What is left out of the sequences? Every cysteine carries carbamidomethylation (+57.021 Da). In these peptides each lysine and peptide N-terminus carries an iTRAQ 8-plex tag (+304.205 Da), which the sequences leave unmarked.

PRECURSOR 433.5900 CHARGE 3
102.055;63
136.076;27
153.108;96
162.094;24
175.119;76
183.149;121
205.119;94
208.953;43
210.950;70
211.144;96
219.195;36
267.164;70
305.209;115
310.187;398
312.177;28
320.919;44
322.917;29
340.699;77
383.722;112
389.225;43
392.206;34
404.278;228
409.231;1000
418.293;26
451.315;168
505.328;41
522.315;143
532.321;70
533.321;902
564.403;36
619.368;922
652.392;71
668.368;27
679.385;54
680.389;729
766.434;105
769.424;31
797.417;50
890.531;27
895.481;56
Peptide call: ISGGNDK
Match confidence: leaning
Observed mass: 1297.748 Da
Fragment annotation: 305.209 intact tag, 340.699 y3^2+, 418.293 b1, 451.315 y1, 505.328 b2, 619.368 b4, 680.389 y3

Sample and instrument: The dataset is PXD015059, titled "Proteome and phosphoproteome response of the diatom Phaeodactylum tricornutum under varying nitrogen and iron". Species of origin: Phaeodactylum tricornutum. Recorded for this sample: material: cells. The digesting enzyme was trypsin. Instrument used: LTQ Orbitrap Velos.